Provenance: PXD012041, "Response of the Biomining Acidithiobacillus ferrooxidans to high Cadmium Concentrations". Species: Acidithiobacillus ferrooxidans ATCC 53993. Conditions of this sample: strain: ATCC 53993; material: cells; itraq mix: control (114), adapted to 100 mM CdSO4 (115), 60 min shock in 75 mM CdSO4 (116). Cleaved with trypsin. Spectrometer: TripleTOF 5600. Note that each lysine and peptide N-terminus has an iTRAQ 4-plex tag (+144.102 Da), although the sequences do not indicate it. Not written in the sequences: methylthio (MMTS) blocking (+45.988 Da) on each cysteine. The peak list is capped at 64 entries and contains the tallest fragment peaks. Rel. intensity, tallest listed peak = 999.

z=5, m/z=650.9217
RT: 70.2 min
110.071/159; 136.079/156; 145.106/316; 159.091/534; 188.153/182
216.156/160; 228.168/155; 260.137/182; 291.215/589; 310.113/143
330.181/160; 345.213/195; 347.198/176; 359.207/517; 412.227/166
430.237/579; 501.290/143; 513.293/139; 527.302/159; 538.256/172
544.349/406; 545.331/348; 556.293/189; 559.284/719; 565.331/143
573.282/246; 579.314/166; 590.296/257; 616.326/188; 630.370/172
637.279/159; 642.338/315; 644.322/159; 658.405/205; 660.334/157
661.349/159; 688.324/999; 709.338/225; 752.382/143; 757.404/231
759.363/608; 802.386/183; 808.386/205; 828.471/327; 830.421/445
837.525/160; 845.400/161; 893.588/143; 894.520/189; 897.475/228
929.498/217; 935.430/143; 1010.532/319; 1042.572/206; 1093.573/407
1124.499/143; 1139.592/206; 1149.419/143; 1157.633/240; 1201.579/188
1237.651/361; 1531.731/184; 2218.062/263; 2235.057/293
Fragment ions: {"y1": 291.215, "y4": 544.349, "y6": 837.525, "y8 2+": 513.293, "y11 2+": 642.338, "b2": 359.207, "b3": 430.237, "b4": 559.284, "b5": 688.324, "b6": 759.363, "b23 3+": 935.430, "y18-NH3": 2218.062, "b3-H2O": 412.227, "a5": 660.334, "imm. H": 110.071, "imm. W": 159.091}
Rank 1: VDAEEAAWNSGKEYESGNMGHRPGVK, 0.90
Calculated monoisotopic mass: 3249.5838 Da
Error: -3.6 ppm
Explained intensity: 39%
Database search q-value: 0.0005
Protein: Glutamine synthetase (glnA, B7J4K9)
Taxon: Acidithiobacillus ferrooxidans
Measured neutral mass: 3249.572 Da